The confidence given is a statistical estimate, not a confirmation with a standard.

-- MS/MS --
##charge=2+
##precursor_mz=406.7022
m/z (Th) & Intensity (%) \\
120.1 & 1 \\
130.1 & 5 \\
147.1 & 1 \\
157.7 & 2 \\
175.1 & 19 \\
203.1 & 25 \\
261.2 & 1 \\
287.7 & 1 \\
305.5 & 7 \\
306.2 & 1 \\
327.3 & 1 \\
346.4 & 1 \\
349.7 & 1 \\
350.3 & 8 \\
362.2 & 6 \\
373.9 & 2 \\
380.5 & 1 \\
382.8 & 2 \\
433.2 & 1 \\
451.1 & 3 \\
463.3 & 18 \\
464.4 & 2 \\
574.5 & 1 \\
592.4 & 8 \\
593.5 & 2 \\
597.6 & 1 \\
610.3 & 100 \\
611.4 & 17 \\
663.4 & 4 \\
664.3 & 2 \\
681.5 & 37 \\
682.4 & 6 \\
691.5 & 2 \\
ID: MAFTTNK
Confidence: near certain, 99%
Competing matches: none found
Modified residues: none | Chemical formula: C35H57N9O11S | Monoisotopic mass: 811.3898 Da | Explained intensity: 90% | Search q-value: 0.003 | From protein: Methyl-accepting chemotaxis protein TlpB (tlpB, P39217) | Measured neutral mass: 811.390 Da
Assigned peaks: 130.1 -> y1-NH3 | 147.1 -> y1 | 175.1 -> a2 | 203.1 -> b2 | 350.3 -> b3 | 362.2 -> y3 | 451.1 -> b4 | 463.3 -> y4 | 464.4 -> y4 13C | 592.4 -> y5-H2O | 593.5 -> y5-H2O 13C | 610.3 -> y5 | 611.4 -> y5 13C | 663.4 -> y6-H2O | 681.5 -> y6 | 682.4 -> y6 13C

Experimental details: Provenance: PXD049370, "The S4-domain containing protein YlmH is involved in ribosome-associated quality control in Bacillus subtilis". The analysed material came from Bacillus subtilis subsp. subtilis str. 168. The sample: strain: 168; material: cells; medium: LB; extract: anti-FLAG affinity pull-down, in-gel tryptic digest. Enzyme used for proteolysis: trypsin. What were the spectra measured on? Q Exactive Plus. Fragment masses are of low resolution, good to about 0.5 m/z.